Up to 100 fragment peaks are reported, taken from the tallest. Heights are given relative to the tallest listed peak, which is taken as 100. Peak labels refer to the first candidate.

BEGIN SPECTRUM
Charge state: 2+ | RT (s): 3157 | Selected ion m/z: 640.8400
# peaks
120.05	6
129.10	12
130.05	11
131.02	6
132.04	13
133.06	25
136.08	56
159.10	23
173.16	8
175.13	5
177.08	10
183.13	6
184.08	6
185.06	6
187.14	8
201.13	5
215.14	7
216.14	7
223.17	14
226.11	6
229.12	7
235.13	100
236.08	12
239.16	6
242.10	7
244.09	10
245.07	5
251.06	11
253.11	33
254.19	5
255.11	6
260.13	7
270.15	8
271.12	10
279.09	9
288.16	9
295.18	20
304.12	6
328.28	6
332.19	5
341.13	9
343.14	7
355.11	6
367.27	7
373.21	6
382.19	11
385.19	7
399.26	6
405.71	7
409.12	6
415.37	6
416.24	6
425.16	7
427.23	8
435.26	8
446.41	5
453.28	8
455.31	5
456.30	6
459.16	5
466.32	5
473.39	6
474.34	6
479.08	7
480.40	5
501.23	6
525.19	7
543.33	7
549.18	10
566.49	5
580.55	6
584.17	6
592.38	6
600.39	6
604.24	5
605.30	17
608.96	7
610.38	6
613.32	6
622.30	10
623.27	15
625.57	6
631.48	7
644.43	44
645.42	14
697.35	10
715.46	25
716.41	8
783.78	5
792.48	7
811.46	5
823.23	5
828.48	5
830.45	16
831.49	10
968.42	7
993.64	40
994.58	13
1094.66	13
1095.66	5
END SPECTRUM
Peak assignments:
132.04 → y1
136.08 → Y immonium
159.10 → b2
255.11 → b3-H2O
295.18 → y2
382.19 → y3
385.19 → b4-NH3
435.26 → y4-H2O
453.28 → y4
501.23 → b5
697.35 → b7-H2O
715.46 → b7
716.41 → b7 isotope
811.46 → b8-NH3
828.48 → b8
968.42 → b10-H2O
Best candidate: GTNEVTLLASYL - 99%
Mods: none | Elemental formula: C57H93N13O20 | Error: -0.4 ppm | Share of listed intensity explained: 21% | Backbone bonds with an ion: 7 of 11 | Protein's organism: Ruminiclostridium cellulolyticum | Peptide ends: one end was not made by the enzyme | Residues the ladder does not order: G1-T2, N3-V5, T6-L7

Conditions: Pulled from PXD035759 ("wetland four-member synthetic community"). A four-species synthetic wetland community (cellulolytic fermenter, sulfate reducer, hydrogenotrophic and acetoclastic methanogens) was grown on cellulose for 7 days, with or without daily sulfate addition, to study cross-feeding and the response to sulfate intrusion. Experimental condition: organism: Ruminiclostridium cellulolyticum + Desulfovibrio vulgaris + Methanospirillum hungatei + Methanosaeta concilii; strain: H10 + Hildenborough + JF-1 + GP6; material: cells (quad-culture cell pellet); medium: modified VM medium with 10 g/L cellulose. For digestion, trypsin was used. For these measurements the instrument was LTQ Orbitrap Elite and fragmentation was done by HCD. Fragment m/z values are accurate only to about 0.5.